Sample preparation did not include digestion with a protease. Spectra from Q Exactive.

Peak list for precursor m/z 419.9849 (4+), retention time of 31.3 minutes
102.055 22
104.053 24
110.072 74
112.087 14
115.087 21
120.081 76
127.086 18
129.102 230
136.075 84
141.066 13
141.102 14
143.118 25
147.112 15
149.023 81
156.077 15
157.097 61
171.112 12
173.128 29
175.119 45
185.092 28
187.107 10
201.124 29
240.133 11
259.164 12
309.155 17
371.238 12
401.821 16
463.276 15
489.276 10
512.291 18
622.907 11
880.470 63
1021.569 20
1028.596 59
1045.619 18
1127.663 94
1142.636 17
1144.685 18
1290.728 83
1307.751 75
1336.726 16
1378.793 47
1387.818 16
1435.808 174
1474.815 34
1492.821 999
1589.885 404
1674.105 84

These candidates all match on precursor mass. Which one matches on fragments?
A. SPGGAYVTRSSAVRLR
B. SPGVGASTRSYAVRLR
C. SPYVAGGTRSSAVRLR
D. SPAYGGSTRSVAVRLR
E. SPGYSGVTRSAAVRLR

Option A: SPGGAYVTRSSAVRLR. Counting the matched b and y ions gives 9 for A, 6 for B, 5 for C, 5 for D and 5 for E.

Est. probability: 99%
Fragment annotation: immonium R-NH3 = 112.087 | immonium Y = 136.075 | internal AV-CO = 143.118 | a2+ = 157.097 | internal AV = 171.112 | internal VT-CO = 173.128 | y1+ = 175.119 | b2+ = 185.092 | internal VT = 201.124 | y9-NH3+ = 1028.596 | y9+ = 1045.619 | y10-NH3+ = 1127.663 | y10+ = 1144.685 | y11-NH3+ = 1290.728 | y11+ = 1307.751 | y12+ = 1378.793 | y13+ = 1435.808 | y14-H2O+ = 1474.815 | y14+ = 1492.821 | y15+ = 1589.885